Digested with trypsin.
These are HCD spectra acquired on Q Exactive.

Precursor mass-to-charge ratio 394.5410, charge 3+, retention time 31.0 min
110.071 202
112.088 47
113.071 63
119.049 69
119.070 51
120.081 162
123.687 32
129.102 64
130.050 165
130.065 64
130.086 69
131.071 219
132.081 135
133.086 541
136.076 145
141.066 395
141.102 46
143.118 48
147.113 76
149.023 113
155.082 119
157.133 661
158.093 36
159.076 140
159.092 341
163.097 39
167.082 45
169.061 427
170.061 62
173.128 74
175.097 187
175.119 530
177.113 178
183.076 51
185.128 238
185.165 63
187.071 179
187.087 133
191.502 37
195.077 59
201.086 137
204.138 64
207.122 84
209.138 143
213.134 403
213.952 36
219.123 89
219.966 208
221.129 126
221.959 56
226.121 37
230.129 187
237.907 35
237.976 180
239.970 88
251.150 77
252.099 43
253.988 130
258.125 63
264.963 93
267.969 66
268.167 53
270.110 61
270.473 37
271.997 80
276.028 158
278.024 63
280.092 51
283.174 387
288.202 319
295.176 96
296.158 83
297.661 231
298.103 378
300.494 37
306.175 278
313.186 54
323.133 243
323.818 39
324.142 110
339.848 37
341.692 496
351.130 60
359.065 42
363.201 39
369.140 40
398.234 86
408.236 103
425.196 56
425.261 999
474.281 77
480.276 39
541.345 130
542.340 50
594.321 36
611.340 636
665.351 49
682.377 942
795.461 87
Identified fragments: immonium H = 110.07, immonium R-NH3 = 112.09, int. AI-CO = 157.13, y_1-NH3 = 158.09, a_2 = 159.08, immonium W = 159.09, b_2-H2O = 169.06, y_1 = 175.12, int. EA-H2O = 183.08, int. AI = 185.13, b_2 = 187.07, int. EA = 201.09, y_3++ = 213.13, int. AW-CO = 230.13, int. HL = 251.15, int. AW = 258.13, y_2 = 288.20, y_4-NH3++ = 297.66, b_3-H2O = 298.10, y_4++ = 306.18, int. WH = 324.14, y_5++ = 341.69, b_4-H2O = 369.14, y_6++ = 398.23, y_3-NH3 = 408.24, y_3 = 425.26, y_4 = 611.34, y_5-NH3 = 665.35, y_5 = 682.38, y_6 = 795.46
Proposed peptide: EGEAIAWHLR
ID confidence: 99%
Mods: none | Formula: C53H80N16O15 | Calculated mass: 1180.5989 Da | Error: +1.9 ppm | Share of listed intensity explained: 55% | Bond coverage: 7 of 9 | Observed mass: 1180.601 Da | Order not fixed by the main ion series: E1-G2, E3-A4